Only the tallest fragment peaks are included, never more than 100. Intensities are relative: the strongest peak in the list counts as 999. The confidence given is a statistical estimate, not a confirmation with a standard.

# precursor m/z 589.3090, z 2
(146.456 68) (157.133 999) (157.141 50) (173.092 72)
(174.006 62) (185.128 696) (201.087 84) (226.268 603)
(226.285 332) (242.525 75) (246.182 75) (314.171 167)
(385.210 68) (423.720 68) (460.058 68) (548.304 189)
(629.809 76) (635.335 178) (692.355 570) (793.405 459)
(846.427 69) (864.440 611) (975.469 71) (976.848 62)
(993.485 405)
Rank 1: ALEAEFAADLK
ID confidence: 0.90
Mods: none
Chemical formula: C53H84N12O18
Monoisotopic mass: 1176.6027 Da
Intensity explained: 61%
Backbone bonds with an ion: 3 of 10
Source protein: Dynein regulatory complex subunit 2 (DRC2, A8JB22)
Protein positions: 143-153
Precursor neutral mass: 1176.603 Da
Assigned peaks: 157.133: a2 | 173.092: int(EA-CO) | 185.128: b2 | 201.087: int(EA) | 314.171: b3 | 385.210: b4 | 423.720: y8-H2O^2+ | 793.405: y7 | 846.427: y8-H2O | 864.440: y8 | 975.469: y9-H2O | 993.485: y9

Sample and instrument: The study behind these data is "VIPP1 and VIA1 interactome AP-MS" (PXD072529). Species in the dataset: Synechocystis sp. PCC 6803 and Chlamydomonas reinhardtii. The sample: extract: co-immunoprecipitation eluate, in-gel trypsin digest. Cleavage enzyme: trypsin. These are HCD spectra.